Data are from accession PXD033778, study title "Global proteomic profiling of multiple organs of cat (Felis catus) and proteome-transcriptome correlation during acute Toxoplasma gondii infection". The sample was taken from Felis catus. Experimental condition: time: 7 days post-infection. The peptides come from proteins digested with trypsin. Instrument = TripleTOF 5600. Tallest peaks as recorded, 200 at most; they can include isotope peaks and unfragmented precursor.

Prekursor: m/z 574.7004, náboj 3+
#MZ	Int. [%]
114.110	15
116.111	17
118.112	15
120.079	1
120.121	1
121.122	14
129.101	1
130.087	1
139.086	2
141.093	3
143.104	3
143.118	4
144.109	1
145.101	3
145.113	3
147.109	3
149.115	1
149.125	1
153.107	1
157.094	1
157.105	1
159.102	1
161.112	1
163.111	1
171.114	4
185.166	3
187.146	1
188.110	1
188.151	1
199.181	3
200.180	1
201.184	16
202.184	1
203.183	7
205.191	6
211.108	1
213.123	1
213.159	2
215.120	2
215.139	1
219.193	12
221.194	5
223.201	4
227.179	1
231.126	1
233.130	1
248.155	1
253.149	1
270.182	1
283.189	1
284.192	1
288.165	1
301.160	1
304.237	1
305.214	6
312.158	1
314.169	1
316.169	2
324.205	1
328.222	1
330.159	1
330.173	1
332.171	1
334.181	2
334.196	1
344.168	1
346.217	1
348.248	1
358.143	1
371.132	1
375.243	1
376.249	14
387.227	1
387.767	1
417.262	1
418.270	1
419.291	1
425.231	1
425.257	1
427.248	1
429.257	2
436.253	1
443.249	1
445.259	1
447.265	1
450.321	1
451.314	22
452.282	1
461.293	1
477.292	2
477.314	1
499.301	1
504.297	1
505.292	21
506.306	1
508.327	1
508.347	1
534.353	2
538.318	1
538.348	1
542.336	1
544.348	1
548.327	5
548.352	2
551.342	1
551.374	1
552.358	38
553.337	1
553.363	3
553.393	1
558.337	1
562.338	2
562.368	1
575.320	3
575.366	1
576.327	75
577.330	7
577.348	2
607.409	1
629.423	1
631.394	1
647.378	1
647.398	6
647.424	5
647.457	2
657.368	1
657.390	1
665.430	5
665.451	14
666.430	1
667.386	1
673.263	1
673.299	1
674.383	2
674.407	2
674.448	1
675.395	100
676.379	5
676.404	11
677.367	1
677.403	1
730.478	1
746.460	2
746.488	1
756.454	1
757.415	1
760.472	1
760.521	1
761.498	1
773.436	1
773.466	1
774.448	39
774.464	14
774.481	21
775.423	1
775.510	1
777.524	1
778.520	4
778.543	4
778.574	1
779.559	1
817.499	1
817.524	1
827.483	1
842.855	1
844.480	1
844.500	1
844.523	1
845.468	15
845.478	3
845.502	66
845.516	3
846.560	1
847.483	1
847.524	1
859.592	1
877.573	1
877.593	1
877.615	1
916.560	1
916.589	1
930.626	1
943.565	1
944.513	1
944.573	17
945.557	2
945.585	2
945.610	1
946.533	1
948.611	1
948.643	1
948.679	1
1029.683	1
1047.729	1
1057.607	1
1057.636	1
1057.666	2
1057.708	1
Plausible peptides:
- [iTRAQ8plex]-AEAVVAVLLTK[iTRAQ8plex] | secure, 99%
Monoisotopic mass: 1721.0912 Da
Bonds covered: 10 of 10
Protein: Fatty acid synthase (FASN, A0ABI7YDG3)
Fragment assignments: 451.314 y1; 552.358 y2; 665.451 y3; 778.543 y4; 877.593 y5; 948.643 y6; 376.249 b1; 505.292 b2; 576.327 b3; 675.395 b4; 774.464 b5; 845.502 b6; 944.573 b7; 1057.666 b8; 534.353 y2-H2O; 760.521 y4-H2O; 761.498 y4-NH3; 859.592 y5-H2O; 930.626 y6-H2O; 1029.683 y7-H2O; 657.390 b4-H2O; 756.454 b5-H2O; 827.483 b6-H2O; 348.248 a1; 477.292 a2; 548.327 a3; 647.398 a4; 143.118 internal-AV-CO; 171.114 internal-AV; 185.166 internal-VL-CO; 213.159 internal-VL; 215.139 internal-LT; 270.182 internal-AVV; 328.222 internal-LLT; 305.214 tag ion; 114.110 tag reporter; 116.111 tag reporter; 118.112 tag reporter; 120.121 tag reporter; 121.122 tag reporter; 553.363 y2 13C; 577.330 b3 13C; 676.404 b4 13C; 677.403 b4 13C2